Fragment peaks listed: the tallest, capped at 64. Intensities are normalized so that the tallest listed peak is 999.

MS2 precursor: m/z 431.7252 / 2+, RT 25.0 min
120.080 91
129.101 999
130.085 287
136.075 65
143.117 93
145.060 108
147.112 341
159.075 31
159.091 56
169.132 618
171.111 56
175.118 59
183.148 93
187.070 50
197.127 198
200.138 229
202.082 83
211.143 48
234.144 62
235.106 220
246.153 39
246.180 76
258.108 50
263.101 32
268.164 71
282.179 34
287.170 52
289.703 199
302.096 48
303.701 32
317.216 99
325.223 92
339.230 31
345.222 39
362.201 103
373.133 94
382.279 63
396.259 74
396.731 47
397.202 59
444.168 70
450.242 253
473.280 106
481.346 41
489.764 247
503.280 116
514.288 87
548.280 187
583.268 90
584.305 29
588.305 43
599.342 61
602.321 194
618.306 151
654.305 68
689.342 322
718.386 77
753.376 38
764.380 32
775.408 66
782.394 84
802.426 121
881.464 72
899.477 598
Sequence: SGGLWGASK, secure, 99%
Mods: none | Monoisotopic mass: 861.4345 Da | Share of listed intensity explained: 29% | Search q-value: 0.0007 | Observed mass: 861.436 Da
Matched peaks: y1-H2O at 129.101; y1-NH3 at 130.085; b2 at 145.060; y1 at 147.112; Imm-W at 159.091; b3 at 202.082; y2 at 234.144; y3-H2O at 287.170; y4 at 362.201; y5 at 548.280; y7 at 718.386; y8 at 775.408

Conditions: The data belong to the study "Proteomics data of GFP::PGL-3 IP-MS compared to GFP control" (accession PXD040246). The sample comes from Caenorhabditis elegans. Proteins were cut into peptides with trypsin. The instrument in this experiment was Orbitrap Exploris 480; ions were fragmented by HCD.